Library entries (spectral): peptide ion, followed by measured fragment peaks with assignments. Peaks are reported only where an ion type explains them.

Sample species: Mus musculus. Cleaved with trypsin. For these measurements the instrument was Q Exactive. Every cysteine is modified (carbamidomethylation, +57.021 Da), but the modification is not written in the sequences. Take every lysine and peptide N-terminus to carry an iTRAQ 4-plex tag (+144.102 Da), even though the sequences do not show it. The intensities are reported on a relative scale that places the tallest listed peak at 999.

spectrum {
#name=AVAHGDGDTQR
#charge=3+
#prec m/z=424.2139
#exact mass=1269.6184
110.071[999] (Imm-H)
112.087[34] (Imm-R-NH3)
145.109[60] (whole tag)
158.092[59] (y1-NH3)
175.119[290] (y1)
216.146[92] (b1)
230.114[38] (int(TQ))
262.160[162] (b4++)
286.152[50] (y2-NH3)
287.221[35] (a2)
290.670[43] (b5++)
303.178[96] (y2)
315.215[345] (b2)
345.104[42] (int(GDGD))
348.182[39] (b6++)
358.257[85] (a3)
386.252[577] (b3)
404.224[253] (y3)
576.273[224] (y5)
691.303[59] (y6)
748.320[214] (y7)
}
Est. probability: 99%